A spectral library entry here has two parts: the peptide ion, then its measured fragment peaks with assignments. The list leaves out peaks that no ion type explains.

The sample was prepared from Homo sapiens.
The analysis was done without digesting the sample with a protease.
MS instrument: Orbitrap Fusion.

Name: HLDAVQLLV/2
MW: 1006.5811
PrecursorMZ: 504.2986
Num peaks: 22
84.043 4 immonium Q-17
86.096 46 immonium L/I
101.071 6 immonium Q
110.071 7 immonium H
118.086 3 y1
199.180 1 int. LL-28
223.155 3 a2
227.175 1 int. LL
228.134 1 int. VQ
231.170 8 y2
251.150 5 b2
348.165 3 b3-18
366.177 4 b3
409.219 1 a4
437.215 12 b4
508.288 5 a5
536.283 19 b5
636.347 2 a6
664.341 54 b6
749.431 3 a7
777.425 100 b7
890.509 45 b8
Est. probability: 99%

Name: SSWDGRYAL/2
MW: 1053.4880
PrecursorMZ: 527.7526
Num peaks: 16
86.096 29 immonium L/I
132.102 7 y1
136.076 3 immonium Y
147.076 10 a2
159.092 26 immonium W
175.072 7 b2
343.141 5 b3-18
476.179 3 b4
579.326 28 y5
689.301 4 b6
694.352 48 y6
852.363 5 b7
880.431 57 y7
895.407 7 a8
923.401 22 b8
1054.496 100 p
Est. probability: 99%

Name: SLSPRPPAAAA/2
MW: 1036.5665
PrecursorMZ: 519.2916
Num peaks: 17
86.097 11 immonium L/I
161.092 11 y2
173.128 39 a2
201.124 25 b2
288.156 12 b3
465.761 5 b10-18^2
497.272 9 y6
541.310 6 b5
750.425 49 y8
778.459 8 a8
806.451 8 b8
837.456 100 y9
849.492 11 a9
859.474 5 b9-18
877.488 35 b9
948.527 35 b10
1037.574 91 p
Est. probability: 99%

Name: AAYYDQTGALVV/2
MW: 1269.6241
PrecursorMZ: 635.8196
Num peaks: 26
115.086 2 a2
118.086 9 y1
136.075 17 immonium Y
143.081 3 b2
185.165 3 int. LV-28
213.160 3 int. LV
217.154 15 y2
279.096 2 int. YD
306.145 6 b3
441.215 2 a4
442.159 2 int. YYD
469.208 2 b4
559.347 2 y6
584.238 3 b5
626.816 2 p-18^2
712.293 3 b6
813.341 3 b7
852.351 3 b8-18
870.364 6 b8
913.406 3 a9
923.392 5 b9-18
941.400 32 b9
1036.477 10 b10-18
1054.483 100 b10
1135.538 3 b11-18
1153.553 98 b11
Est. probability: 99%